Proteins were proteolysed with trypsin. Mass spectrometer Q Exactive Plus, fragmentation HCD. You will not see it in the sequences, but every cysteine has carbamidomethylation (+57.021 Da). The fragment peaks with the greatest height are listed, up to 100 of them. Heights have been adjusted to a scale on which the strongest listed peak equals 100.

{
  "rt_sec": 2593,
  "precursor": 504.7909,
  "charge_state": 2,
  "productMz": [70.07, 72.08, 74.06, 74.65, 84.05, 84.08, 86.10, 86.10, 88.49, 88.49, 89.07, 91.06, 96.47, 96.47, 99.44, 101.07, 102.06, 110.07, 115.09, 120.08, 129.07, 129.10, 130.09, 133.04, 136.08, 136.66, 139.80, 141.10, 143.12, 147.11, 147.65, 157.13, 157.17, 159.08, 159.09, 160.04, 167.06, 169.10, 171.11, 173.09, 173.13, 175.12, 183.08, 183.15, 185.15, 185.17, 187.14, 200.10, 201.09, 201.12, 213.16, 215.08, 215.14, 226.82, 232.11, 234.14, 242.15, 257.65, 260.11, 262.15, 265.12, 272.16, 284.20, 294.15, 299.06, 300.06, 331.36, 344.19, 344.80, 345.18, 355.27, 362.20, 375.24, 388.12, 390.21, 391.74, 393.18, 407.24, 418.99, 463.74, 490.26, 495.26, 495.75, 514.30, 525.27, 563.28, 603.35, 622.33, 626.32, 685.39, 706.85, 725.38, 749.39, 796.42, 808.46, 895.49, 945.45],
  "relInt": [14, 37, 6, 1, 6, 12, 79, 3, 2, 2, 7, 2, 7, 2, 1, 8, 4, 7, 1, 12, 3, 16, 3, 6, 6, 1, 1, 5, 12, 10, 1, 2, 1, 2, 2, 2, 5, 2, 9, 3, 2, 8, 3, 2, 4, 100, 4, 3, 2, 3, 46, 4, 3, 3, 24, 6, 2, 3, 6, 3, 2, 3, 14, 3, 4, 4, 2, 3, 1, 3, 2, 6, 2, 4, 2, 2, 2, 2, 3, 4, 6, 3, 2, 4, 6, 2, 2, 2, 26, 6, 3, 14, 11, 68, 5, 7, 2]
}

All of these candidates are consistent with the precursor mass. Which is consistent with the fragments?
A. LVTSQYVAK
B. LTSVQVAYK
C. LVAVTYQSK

Choice C, LVAVTYQSK.

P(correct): 0.99
Fragment annotation:
  72.08 imm. V
  74.06 imm. T
  84.05 imm. Q-NH3
  84.08 imm. K-NH3
  86.10 imm. L/I
  101.07 imm. Q
  129.10 y1-H2O
  130.09 y1-NH3
  136.08 imm. Y
  143.12 int VA-CO
  147.11 y1
  171.11 int VA
  173.13 int VT-CO
  185.17 a2
  201.12 int VT
  213.16 b2
  234.14 y2
  272.16 int AVT
  284.20 b3
  344.19 y3-H2O
  345.18 y3-NH3
  362.20 y3
  393.18 int TYQ
  525.27 y4
  626.32 y5
  725.38 y6
  796.42 y7
  895.49 y8